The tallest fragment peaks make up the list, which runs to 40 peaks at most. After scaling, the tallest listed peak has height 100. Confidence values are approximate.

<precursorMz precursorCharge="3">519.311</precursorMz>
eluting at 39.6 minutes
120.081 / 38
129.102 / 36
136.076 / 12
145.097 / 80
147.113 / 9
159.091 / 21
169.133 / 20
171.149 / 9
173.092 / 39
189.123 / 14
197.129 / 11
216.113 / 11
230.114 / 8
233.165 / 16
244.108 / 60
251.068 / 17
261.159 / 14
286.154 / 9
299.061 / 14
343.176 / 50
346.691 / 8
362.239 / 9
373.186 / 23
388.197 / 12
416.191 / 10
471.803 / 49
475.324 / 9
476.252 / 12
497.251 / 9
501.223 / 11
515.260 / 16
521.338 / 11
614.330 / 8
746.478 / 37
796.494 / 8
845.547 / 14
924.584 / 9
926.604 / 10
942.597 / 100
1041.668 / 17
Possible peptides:
#1 TAGWVVPVGTLLSKK (0.99)
Mods: none | Share of listed intensity explained: 76% | Bond coverage: 10 of 14 | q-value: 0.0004 | Order not shown by the fragments: T1-A2, G9-L11, S13-K14
Fragment ions: 147.113 = y1; 362.239 = y3; 475.324 = y4; 746.478 = y7; 845.547 = y8; 942.597 = y9; 471.803 = y9++; 1041.668 = y10; 521.338 = y10++; 173.092 = b2; 230.114 = b3; 416.191 = b4; 515.260 = b5; 614.330 = b6; 129.102 = y1-H2O; 924.584 = y9-H2O; 497.251 = b5-H2O; 145.097 = a2; 388.197 = a4; 169.133 = internal VP-CO; 197.129 = internal VP; 216.113 = internal GW-CO; 244.108 = internal GW; 286.154 = internal WV; 343.176 = internal GWV; 159.091 = imm(W)

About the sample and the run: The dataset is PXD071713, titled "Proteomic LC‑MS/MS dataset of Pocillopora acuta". Material from Pocillopora acuta was analysed. Experimental condition: material: whole larvae (pool of 10); time: planula larva. The protein sample was treated with trypsin for digestion. Mass spectrometer: Q Exactive HF. Fragmentation method: HCD.